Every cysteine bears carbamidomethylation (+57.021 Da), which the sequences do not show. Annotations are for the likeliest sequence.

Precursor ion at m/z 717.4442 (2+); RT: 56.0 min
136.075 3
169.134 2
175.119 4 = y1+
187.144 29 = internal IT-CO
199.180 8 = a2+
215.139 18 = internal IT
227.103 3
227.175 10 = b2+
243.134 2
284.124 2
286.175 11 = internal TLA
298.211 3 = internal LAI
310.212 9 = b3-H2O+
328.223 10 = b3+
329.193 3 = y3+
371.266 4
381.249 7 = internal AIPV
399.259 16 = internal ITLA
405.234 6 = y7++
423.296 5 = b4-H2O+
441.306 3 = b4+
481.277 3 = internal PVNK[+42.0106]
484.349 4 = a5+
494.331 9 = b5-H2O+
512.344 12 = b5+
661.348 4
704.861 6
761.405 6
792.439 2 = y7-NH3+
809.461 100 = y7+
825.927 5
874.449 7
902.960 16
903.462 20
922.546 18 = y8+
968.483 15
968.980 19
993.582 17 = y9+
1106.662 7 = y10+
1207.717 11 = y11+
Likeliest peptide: LITLAIPVNK[+42.0106]PGR
Estimated confidence: fairly high
Runners-up: none
PTMs: acetylation on K10
Calculated mass: 1432.8766 Da
Precursor error: -1.9 ppm
Share of listed intensity explained: 74%
Bonds covered: 7 of 12
Stretches of unproven order: P7-K10, P11-G12

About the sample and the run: The study tests bulk oilseed protein isolates from rapeseed, cottonseed and soybean as cheap replacements for recombinant albumin in serum-free media for bovine muscle stem cells. The isolates were characterized by shotgun proteomics to relate their protein composition to their function in culture. Sample conditions: organism: Glycine max; material: soybean protein isolate; extract: alkaline extraction, acid precipitation, soluble at pH 7.2, ultrafiltration 3 kDa. Protease: trypsin. MS instrument: Orbitrap Exploris 480 | fragmentation: HCD.